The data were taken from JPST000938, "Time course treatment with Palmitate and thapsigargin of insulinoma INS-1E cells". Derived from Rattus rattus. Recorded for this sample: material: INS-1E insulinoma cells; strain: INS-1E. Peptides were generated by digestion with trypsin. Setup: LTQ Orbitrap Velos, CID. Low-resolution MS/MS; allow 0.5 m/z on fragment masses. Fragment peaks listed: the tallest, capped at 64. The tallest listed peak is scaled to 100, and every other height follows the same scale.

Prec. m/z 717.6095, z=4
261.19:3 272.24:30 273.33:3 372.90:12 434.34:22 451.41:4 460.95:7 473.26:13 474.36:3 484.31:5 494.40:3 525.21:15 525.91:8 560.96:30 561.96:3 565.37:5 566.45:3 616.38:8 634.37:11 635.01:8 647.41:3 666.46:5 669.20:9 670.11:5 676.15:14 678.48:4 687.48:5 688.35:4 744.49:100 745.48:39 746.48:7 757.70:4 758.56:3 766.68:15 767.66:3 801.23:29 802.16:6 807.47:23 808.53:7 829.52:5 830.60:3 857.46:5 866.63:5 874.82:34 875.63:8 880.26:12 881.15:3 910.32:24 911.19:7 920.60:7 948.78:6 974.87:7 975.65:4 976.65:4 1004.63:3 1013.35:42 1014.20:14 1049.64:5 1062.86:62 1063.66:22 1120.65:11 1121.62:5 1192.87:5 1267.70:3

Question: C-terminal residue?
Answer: R, that is, arginine.

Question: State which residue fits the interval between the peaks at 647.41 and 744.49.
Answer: Peak-to-peak difference 97.08; matches proline (P), residue mass 97.05.

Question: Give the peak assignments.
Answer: y2 +PR (272.24) | y4 +PD (484.31) | y5 +Y (647.41) | y6 +P (744.49) | y6^2 (372.90) | y11^2 (669.20) | y13^2 +YT (801.23) | y14^2 +F (874.82) | y15^2 +A (910.32) | b1 +(itraq8)-E (434.34) | b3 +PF (678.48) | b4 +E (807.47) | b5 +L (920.60) | b6 +E (1049.64) | b7 +A (1120.65) | b7^2 (560.96) | b8 +F (1267.70) | b8^2 (634.37) | b10^2 +YT (766.68) | b12^2 +NL (880.26) | b13^2 +H (948.78) | b14^2 +E (1013.35) | b15^2 +V (1062.86) | b17^2 +PY (1192.87) | y6 isotope (745.48) | b4 isotope (808.53) | b7 isotope (1121.62)

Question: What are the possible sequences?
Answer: (itraq8)-EPFELEAFYTNLHEVPYPDPR (99%)

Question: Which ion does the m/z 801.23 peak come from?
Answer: The ion y13^2 gives the peak at m/z 801.23; it corresponds to the last 13 residues (YTNLHEVPYPDPR), charge 2+.

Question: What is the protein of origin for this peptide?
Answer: Heat shock 70 kDa protein 4L (Hspa4l, F7F2F3, Rattus norvegicus), residues 617 to 637.

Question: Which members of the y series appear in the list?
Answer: y2, y4, y5, y6, y11, y13, y14 and y15.